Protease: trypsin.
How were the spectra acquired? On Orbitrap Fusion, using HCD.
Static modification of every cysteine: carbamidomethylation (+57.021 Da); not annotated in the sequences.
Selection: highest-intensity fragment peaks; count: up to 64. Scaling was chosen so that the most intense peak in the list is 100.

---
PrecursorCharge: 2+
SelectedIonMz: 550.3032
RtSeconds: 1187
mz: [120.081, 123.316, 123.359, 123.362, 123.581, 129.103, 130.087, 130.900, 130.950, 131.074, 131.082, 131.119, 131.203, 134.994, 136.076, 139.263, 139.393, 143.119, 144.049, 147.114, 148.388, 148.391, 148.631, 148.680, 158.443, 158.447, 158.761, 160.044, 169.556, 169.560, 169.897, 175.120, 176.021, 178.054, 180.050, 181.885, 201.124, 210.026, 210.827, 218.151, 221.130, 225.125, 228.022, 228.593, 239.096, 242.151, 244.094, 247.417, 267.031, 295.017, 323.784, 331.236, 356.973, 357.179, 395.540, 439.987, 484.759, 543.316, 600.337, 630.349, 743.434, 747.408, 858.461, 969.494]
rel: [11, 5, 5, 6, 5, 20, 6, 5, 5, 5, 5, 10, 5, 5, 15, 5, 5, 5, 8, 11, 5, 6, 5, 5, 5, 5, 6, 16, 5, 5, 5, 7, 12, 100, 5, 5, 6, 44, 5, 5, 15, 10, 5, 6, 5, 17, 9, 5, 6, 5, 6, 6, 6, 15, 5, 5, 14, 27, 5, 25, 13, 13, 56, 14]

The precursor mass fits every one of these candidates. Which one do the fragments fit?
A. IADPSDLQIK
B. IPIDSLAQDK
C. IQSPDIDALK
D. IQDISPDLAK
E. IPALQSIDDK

Pick D, IQDISPDLAK.

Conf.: near certain
Fragment annotation: 147.114 (y1), 218.151 (y2), 331.236 (y3), 543.316 (y5), 630.349 (y6), 743.434 (y7), 858.461 (y8), 242.151 (b2), 357.179 (b3), 129.103 (y1-18), 130.087 (y1-17), 201.124 (y2-17), 969.494 (y9-17), 484.759 (y9-18^2+), 225.125 (b2-17)